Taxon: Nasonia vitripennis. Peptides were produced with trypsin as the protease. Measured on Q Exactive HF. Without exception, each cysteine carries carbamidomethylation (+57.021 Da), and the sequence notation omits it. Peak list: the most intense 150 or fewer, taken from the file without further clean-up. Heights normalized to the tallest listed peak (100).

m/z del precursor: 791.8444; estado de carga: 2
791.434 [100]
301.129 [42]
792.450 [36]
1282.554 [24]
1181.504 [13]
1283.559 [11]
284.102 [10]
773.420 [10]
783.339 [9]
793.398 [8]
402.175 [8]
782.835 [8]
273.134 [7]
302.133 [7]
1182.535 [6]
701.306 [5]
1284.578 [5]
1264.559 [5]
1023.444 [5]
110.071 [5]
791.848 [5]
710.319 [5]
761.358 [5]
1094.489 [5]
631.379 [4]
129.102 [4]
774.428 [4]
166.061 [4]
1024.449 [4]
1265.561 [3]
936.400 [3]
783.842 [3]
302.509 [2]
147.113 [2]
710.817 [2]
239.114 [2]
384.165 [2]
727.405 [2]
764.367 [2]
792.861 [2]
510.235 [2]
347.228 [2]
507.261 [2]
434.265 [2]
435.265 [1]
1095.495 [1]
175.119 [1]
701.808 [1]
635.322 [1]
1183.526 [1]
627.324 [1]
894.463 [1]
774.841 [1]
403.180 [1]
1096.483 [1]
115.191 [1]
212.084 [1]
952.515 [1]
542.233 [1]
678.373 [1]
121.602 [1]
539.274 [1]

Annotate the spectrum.
301.129 is b2, 1282.554 is y12, 1181.504 is y11, 1283.559 is y12 13C, 783.339 is precursor-NH3²⁺, 402.175 is b3, 782.835 is precursor-H2O²⁺, 273.134 is a2, 302.133 is b2 13C, 701.306 is y13-H2O²⁺, 1264.559 is y12-H2O, 1023.444 is y9, 110.071 is immonium H, 791.848 is precursor²⁺, 710.319 is y13²⁺, 1094.489 is y10, 129.102 is y1-H2O, 1024.449 is y9 13C, 1265.561 is y12-H2O 13C, 936.400 is y8, 783.842 is precursor-NH3²⁺ 13C, 147.113 is y1, 710.817 is y13²⁺ 13C, 239.114 is internal HT, 384.165 is b3-H2O, 764.367 is y6, 347.228 is y3, 507.261 is y4, 1095.495 is y10 13C, 701.808 is y13-H2O²⁺ 13C, 635.322 is y5, 403.180 is b3 13C, 542.233 is b5-H2O

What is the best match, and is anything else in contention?
YHTSASGDEQCSLK
Certainty: 0.99

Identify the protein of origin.
Heat shock protein 83 (A0A7M7J988), residues 455 to 468.